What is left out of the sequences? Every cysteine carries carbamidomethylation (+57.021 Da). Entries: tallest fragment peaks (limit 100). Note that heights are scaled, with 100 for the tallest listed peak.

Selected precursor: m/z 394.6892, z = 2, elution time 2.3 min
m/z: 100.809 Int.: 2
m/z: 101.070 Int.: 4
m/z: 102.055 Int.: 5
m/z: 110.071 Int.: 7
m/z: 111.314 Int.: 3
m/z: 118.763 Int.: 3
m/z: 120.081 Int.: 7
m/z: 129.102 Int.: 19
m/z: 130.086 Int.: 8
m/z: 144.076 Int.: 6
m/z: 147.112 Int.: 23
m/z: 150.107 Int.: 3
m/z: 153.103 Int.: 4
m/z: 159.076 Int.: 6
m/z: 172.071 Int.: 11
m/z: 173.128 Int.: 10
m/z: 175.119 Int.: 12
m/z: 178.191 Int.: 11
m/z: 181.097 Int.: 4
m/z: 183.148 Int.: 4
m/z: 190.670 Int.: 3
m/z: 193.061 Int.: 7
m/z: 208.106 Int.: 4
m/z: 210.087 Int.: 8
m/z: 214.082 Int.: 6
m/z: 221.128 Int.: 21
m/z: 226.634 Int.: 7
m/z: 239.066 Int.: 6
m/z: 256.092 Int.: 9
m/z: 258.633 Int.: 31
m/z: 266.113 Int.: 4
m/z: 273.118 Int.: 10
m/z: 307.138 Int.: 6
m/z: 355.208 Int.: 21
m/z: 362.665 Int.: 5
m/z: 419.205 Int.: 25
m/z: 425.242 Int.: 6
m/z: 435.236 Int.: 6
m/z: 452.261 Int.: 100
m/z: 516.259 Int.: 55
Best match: NGTPPM(+15.99)R
Est. probability: 90%
Mods: oxidation on M6
Molecular formula: C31H53N11O11S
Calculated monoisotopic mass: 787.3647 Da
Error: -1.0 ppm
Share of listed intensity explained: 58%
Backbone bonds with an ion: 4 of 6
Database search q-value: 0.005
Measured neutral mass: 787.364 Da
Order not shown by the fragments: N1-G2, P5-M6
Peak identities: a2 = 144.076; b2 = 172.071; y1 = 175.119; y4-CH4SO(2+) = 226.634; b3-NH3 = 256.092; y4(2+) = 258.633; b3 = 273.118; y3-CH4SO = 355.208; y3 = 419.205; y4-CH4SO = 452.261; y4 = 516.259

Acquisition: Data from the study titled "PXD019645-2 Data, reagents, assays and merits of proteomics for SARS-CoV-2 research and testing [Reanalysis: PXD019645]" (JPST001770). Protease: trypsin. Analysis was carried out on Orbitrap Fusion Lumos.